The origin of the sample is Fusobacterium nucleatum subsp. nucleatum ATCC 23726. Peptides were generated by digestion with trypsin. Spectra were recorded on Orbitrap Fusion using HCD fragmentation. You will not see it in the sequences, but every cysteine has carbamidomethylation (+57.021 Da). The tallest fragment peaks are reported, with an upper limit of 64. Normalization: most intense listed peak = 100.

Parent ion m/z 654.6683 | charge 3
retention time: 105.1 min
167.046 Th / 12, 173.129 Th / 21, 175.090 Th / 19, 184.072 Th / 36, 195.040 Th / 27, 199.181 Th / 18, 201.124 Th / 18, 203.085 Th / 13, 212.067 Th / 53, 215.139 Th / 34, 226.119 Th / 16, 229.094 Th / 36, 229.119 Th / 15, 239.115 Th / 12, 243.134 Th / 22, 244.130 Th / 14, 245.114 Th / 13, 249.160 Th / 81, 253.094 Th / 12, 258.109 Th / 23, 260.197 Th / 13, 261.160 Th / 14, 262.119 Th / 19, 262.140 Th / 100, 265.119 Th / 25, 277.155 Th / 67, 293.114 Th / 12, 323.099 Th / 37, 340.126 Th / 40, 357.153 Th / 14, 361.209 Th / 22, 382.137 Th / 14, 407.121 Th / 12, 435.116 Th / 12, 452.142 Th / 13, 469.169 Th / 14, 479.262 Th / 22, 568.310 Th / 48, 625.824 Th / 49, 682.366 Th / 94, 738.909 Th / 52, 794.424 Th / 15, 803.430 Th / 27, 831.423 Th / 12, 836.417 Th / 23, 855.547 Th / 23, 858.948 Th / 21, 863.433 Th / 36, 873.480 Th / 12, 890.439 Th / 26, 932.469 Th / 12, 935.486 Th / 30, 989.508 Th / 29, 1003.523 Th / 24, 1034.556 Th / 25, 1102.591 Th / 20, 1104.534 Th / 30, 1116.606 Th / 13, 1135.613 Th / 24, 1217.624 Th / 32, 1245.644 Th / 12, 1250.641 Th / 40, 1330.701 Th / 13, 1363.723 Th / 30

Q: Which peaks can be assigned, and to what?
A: 201.124 [int(ID-CO)], 212.067 [b2-NH3+], 215.139 [int(EI-CO)], 229.094 [b2+], 229.119 [int(ID)], 243.134 [int(EI)], 244.130 [y2-H2O+], 245.114 [y2-NH3+], 258.109 [int(QE)], 262.140 [y2+], 340.126 [b3-NH3+], 357.153 [b3+], 361.209 [y3+], 469.169 [b4-NH3+], 568.310 [y9++], 625.824 [y10++], 682.366 [y11++], 738.909 [y12++], 794.424 [y13-H2O++], 803.430 [y13++], 858.948 [y14-NH3++], 873.480 [y7+], 1135.613 [y9+], 1250.641 [y10+], 1363.723 [y11+]

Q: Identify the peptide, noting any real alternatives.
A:
#1 NNQEIIDYVRENLVDK (99%)

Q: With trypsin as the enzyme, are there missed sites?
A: 1, C-terminal to R10.

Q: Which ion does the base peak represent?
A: mz=262.140; ion=y2+; description=the last 2 residues (DK), charge 1+